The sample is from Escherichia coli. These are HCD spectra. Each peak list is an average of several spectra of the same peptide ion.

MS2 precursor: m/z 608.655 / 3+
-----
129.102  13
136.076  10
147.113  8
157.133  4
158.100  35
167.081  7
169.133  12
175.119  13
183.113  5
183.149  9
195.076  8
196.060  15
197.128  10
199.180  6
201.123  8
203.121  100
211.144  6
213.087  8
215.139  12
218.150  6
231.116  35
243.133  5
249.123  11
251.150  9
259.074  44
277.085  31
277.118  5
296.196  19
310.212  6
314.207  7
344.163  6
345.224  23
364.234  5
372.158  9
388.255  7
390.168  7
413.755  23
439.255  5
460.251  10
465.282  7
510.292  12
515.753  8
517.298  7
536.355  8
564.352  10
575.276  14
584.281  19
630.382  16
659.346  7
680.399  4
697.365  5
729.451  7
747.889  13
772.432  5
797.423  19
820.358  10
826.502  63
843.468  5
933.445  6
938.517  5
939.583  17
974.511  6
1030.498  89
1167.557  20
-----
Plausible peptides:
* MVVTLIHPIAM[+43.0058]DDGLR 99%
PTMs: carbamylation on M11; Chemical formula: C79H134N22O23S2
Fragment ions:
175.119  y1
345.224  y3
460.251  y4
575.276  y5
820.358  y7
933.445  y8
1030.498  y9
515.753  y9 2+
1167.557  y10
584.281  y10 2+
697.365  y12 2+
747.889  y13 2+
797.423  y14 2+
231.116  b2
203.121  a2
183.113  internal-VT-H2O
183.149  internal-PI-CO
197.128  internal-TL-H2O
201.123  internal-VT
211.144  internal-PI
215.139  internal-TL
251.150  internal-IH
296.196  internal-VTL-H2O
314.207  internal-VTL
364.234  internal-LIH
465.282  internal-TLIH